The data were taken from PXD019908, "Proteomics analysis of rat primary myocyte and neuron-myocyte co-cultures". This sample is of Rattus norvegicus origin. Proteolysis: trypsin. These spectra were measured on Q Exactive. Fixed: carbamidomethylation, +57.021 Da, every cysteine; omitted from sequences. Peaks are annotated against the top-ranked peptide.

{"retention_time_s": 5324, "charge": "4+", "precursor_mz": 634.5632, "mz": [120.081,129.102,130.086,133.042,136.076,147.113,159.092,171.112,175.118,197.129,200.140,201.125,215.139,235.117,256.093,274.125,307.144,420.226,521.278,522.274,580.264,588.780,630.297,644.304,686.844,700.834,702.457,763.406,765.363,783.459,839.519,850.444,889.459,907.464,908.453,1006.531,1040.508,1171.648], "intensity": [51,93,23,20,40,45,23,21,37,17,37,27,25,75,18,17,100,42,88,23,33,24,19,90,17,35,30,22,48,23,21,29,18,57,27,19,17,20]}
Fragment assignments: 307.14 = y2, 129.10 = y1-H2O, 644.30 = b10(2+), 521.28 = y4, 907.46 = y8, 765.36 = b12(2+), 147.11 = y1, 420.23 = y3, 136.08 = immonium Y, 200.14 = b2, 700.83 = b11(2+), 580.26 = b9(2+), 850.44 = y7, 215.14 = LT internal, 130.09 = y1-NH3, 159.09 = immonium W, 763.41 = y6, 133.04 = immonium C(cam), 630.30 = precursor-NH3(4+), 1006.53 = y9, 889.46 = y8-H2O, 197.13 = LT-H2O internal, 274.13 = LC internal
Call: KAYWQVHMDQLEVGSELTLCK, probability 99%
PTMs: only the fixed ones
Formula: C112H175N29O34S2
Error: -2.4 ppm
Matched intensity: 69%
Bond coverage: 12 of 20
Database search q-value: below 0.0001
Source protein: Cathepsin D (Ctsd, P24268)
Organism: Rattus norvegicus
Order not shown by the fragments: K1-A2, Y3-D9, E16-L17